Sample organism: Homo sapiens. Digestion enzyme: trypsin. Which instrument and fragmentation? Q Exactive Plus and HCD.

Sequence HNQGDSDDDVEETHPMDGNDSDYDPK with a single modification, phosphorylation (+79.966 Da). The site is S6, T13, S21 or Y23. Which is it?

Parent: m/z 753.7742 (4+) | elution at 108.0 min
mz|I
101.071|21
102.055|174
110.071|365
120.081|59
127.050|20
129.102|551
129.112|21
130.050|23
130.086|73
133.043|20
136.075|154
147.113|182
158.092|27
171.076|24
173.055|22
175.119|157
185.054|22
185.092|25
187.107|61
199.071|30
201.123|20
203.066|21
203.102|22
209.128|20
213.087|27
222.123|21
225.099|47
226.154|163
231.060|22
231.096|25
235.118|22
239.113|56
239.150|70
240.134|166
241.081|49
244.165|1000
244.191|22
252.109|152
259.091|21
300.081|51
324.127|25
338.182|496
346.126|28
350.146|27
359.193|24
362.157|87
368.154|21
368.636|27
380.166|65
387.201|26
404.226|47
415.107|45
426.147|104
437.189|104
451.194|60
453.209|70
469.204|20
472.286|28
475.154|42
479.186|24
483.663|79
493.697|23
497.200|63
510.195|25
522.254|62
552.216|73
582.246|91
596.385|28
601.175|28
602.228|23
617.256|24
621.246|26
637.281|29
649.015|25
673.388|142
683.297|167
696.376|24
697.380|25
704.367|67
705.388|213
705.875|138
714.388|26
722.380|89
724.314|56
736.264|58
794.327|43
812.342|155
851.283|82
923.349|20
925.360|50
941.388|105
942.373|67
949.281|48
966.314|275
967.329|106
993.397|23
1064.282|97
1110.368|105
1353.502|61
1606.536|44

The modification must be on S6, not on T13, to fit y16^2 at 925.360 and b9 at 1064.282. On the basis of y6 at 724.314, y16^2 at 925.360 and b9 at 1064.282, the site that fits is S6, not S21. Putting the modification on S6 matches y4 at 522.254, y6 at 724.314 and b9 at 1064.282; putting it on Y23 does not. So it is S6: HNQGDS(ph)DDDVEETHPMDGNDSDYDPK.

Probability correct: 99%
Annotation: 244.17 (y2); 129.10 (y1-H2O); 110.07 (imm. H); 966.31 (b9-H3PO4); 147.11 (y1); 102.06 (imm. E); 226.15 (y2-H2O); 136.08 (imm. Y); 252.11 (b2); 426.15 (b8-H3PO4^2); 437.19 (b4); 1064.28 (b9); 362.16 (b3-H2O); 851.28 (b8-H3PO4); 483.66 (b9-H3PO4^2); 552.22 (b5); 130.09 (y1-NH3); 380.17 (b3); 497.20 (int(EETH)); 522.25 (y4); 736.26 (b7-H3PO4); 724.31 (y6); 239.11 (int(TH)); 925.36 (y16^2); 241.08 (int(EE-H2O)); 637.28 (y5); 213.09 (int(DP)); 368.64 (b7-H3PO4^2); 350.15 (int(ETH-H2O)); 185.09 (int(DP-CO)); 231.10 (int(ET)); 359.19 (y3); 231.06 (int(DD)); 185.05 (int(DS-H2O)); 173.06 (int(GD)); 235.12 (int(HP)); 203.10 (int(ET-CO)); 101.07 (imm. Q); 259.09 (int(EE)); 368.15 (int(ETH)); 203.07 (int(DS))